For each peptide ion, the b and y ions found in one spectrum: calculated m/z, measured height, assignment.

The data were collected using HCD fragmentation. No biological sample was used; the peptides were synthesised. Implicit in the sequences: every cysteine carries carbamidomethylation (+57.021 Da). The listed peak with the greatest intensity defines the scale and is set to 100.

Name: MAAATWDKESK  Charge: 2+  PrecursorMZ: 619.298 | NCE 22
147.113 20 y1
203.085 53 b2
234.145 54 y2
274.122 54 b3
345.159 19 b4
482.740 28 y8++
491.282 24 y4
518.259 100 y9++
553.777 28 y10++
606.309 19 y5
747.313 18 b7
792.389 49 y6
893.436 61 y7
964.473 31 y8
1004.451 55 b9
1035.510 58 y9
1091.483 28 b10

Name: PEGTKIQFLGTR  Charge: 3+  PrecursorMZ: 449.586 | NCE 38
175.119 47 y1
227.103 27 b2
276.167 5 y2
284.124 11 b3
313.679 2 b6++
333.188 63 y3
385.172 16 b4
446.272 64 y4
481.793 10 y8++
513.267 7 b5
560.827 2 y10++
593.341 90 y5
625.349 6 y11++
626.351 4 b6
721.399 100 y6
834.483 89 y7
962.578 12 y8
1063.626 1 y9

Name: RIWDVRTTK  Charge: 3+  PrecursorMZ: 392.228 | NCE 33
147.113 14 y1
175.108 1 y3++
228.640 2 b3++
248.160 3 y2
270.192 10 b2
302.692 60 y5++
349.208 3 y3
413.738 10 b6++
456.272 9 b3
464.262 3 b7++
505.309 7 y4
514.785 3 b8++
571.299 100 b4
604.378 5 y5
670.367 4 b5
719.405 3 y6
905.484 2 y7

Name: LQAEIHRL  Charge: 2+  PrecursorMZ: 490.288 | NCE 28
132.102 6 y1
242.150 31 b2
288.203 6 y2
313.187 8 b3
369.716 5 y6++
424.741 18 b7++
433.746 12 y7++
442.230 4 b4
538.346 13 y4
667.389 17 y5
738.426 100 y6
866.484 8 y7

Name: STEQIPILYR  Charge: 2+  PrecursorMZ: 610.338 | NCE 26
175.119 3 y1
189.087 5 b2
318.130 3 b3
331.205 3 y5++
338.182 3 y2
446.188 21 b4
451.266 3 y3
559.272 13 b5
564.350 1 y4
661.403 100 y5
774.487 14 y6
902.546 11 y7
1031.588 6 y8

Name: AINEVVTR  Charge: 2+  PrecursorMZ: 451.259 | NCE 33
175.119 12 y1
185.128 13 b2
276.167 7 y2
299.171 4 b3
375.235 22 y3
428.214 2 b4
474.303 30 y4
603.346 22 y5
717.389 100 y6
830.473 1 y7

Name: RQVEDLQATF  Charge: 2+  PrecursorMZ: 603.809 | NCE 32
166.086 36 y1
267.134 41 y2
285.167 2 b2
314.656 6 b5++
338.171 2 y3
371.198 14 b6++
384.235 7 b3
435.227 8 b7++
470.746 9 b8++
513.278 13 b4
521.270 4 b9++
628.305 100 b5
741.389 56 b6
869.448 68 b7
940.485 45 b8
1041.532 6 b9

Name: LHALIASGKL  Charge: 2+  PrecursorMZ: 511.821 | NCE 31
132.102 2 y1
251.150 100 b2
260.197 8 y2
317.218 8 y3
322.187 40 b3
404.250 11 y4
435.271 21 b4
446.274 5 b9++
455.279 80 y9++
475.287 17 y5
548.355 11 b5
588.372 13 y6
619.393 9 b6
701.456 21 y7
706.425 4 b7
763.446 10 b8
772.493 71 y8
891.541 3 b9
909.552 3 y9

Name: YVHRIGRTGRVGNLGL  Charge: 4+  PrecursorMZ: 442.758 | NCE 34
132.102 26 y1
189.123 12 y2
263.139 2 b2
399.564 2 b10+++
400.198 1 b3
441.756 3 b7++
451.593 3 b12+++
456.944 1 y13+++
489.608 100 b13+++
492.280 3 b8++
502.631 21 y14+++
527.302 11 b14+++
535.653 17 y15+++
546.310 47 b15+++
606.862 1 y12++
669.383 2 b5
676.887 2 b12++
726.405 3 b6
733.908 4 b13++

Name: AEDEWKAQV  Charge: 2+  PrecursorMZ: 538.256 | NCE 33
118.086 20 y1
159.095 45 W immonium
201.087 100 b2
246.145 7 y2
316.114 33 b3
316.182 4 y5++
317.182 2 y3
445.157 10 b4
445.277 43 y4
631.356 40 y5
759.331 13 b6
760.399 13 y6
830.368 14 b7
875.426 46 y7
958.427 6 b8

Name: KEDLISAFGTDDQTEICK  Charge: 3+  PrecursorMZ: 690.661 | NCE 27
147.113 27 y1
258.145 6 b2
307.143 68 y2
343.690 4 b6++
373.172 7 b3
379.208 5 b7++
420.228 31 y3
447.205 3 y7++
481.253 3 b9++
486.256 16 b4
504.719 4 y8++
531.777 3 b10++
549.270 30 y4
555.243 10 y9++
583.753 6 y10++
599.340 52 b5
646.804 4 b12++
650.318 57 y5
657.288 14 y11++
686.372 23 b6
736.322 3 y13++
757.409 100 b7
761.357 18 b14++
778.376 22 y6
893.403 41 y7
904.477 48 b8
961.499 25 b9
1008.430 48 y8
1062.547 6 b10
1109.478 20 y9
1166.499 42 y10
1177.573 3 b11
1292.600 3 b12
1313.568 6 y11